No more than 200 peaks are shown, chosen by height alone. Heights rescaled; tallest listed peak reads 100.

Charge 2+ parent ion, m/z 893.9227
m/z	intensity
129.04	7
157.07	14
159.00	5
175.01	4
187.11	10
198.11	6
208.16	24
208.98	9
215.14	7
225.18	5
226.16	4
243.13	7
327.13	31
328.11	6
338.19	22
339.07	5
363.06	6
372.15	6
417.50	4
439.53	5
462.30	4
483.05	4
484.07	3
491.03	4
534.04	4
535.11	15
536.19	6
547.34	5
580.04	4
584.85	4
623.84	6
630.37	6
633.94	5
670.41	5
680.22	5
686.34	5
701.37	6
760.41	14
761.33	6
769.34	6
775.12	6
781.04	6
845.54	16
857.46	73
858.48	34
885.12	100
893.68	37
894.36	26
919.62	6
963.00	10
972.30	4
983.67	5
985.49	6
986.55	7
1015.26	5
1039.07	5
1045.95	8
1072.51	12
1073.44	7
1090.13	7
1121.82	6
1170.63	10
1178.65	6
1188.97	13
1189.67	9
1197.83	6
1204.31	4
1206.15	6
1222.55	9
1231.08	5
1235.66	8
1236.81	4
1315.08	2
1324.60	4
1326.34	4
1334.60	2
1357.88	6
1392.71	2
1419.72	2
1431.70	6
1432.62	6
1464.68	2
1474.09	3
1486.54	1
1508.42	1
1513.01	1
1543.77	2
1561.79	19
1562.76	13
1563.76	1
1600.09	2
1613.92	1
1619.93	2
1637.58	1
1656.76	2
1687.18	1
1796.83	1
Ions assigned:
157.07,y1-H2O
175.01,y1
198.11,a2
208.16,b2-H2O
226.16,b2
338.19,y2
535.11,b6-NH3
536.19,b6-NH3 M+1
760.41,y6
761.33,y6 M+1
857.46,y7
858.48,y7 M+1
885.12,precursor-H2O++
985.49,y8
1072.51,y9
1073.44,y9 M+1
1235.66,y10
1236.81,y10 M+1
1334.60,b13
1431.70,b14-H2O
1432.62,b14-NH3
1464.68,y13
1543.77,y14-H2O
1561.79,y14
1562.76,y14 M+1
Proposed peptide: QPPGGDYSQPPPLDYR
Reliability: confident
Runners-up: none
Mods: none
Molecular formula: C80H115N21O26
Theoretical neutral mass: 1785.8322 Da
Precursor mass error: -0.8 ppm
Explained intensity: 48%
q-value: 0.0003
Measured neutral mass: 1785.831 Da
Order not shown by the fragments: Q1-P2, G4-D6, P11-L13

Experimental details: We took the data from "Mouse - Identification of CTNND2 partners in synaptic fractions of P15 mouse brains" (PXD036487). Sample species: Mus musculus. Experimental condition: strain: Swiss; material: brain synaptic membrane fraction; time: postnatal day 15. Protease for the digest: trypsin. Tandem mass spectra were obtained on Orbitrap Fusion by means of HCD fragmentation. Fragments were measured at unit resolution, so match them within 0.5 m/z.